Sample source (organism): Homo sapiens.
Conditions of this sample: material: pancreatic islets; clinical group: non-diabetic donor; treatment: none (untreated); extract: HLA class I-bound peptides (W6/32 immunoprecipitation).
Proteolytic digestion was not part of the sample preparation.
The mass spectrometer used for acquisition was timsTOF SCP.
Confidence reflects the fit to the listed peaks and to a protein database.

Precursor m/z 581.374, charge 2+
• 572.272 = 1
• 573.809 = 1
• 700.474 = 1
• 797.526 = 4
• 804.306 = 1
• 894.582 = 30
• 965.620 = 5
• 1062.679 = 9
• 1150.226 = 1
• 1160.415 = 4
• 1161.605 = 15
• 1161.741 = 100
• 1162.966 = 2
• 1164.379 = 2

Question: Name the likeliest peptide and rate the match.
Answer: {"VPAPPTVLRVL": "secure"}

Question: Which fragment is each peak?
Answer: [(1161.741, "parent"), (894.582, "y(8)"), (1062.679, "y(10)"), (965.620, "y(9)"), (797.526, "y(7)"), (700.474, "y(6)")]

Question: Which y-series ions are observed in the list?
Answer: y6, y7, y8, y9 and y10.

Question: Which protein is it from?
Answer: WD repeat-containing protein 13 (WDR13, Q9H1Z4), residues 203 to 213.